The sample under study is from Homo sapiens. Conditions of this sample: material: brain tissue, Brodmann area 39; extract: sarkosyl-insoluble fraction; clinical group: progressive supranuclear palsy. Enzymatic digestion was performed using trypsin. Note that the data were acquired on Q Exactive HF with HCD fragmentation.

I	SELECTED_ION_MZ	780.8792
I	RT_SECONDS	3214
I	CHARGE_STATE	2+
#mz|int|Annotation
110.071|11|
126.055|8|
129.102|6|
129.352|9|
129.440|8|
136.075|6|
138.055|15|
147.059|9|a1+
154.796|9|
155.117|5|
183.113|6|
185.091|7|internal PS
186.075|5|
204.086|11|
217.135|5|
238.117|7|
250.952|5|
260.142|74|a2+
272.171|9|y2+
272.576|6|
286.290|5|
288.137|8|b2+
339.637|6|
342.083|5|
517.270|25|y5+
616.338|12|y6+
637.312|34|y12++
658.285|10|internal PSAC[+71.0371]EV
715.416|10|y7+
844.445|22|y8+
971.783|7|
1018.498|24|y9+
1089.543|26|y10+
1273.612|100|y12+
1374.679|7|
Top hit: C[+71.0371]LPSAC[+71.0371]EVVTGSPR (confidence 0.99)
Formula: C64H109N19O22S2 | Cleavages seen: 8 of 13 | Protein: von Willebrand factor (VWF, P04275)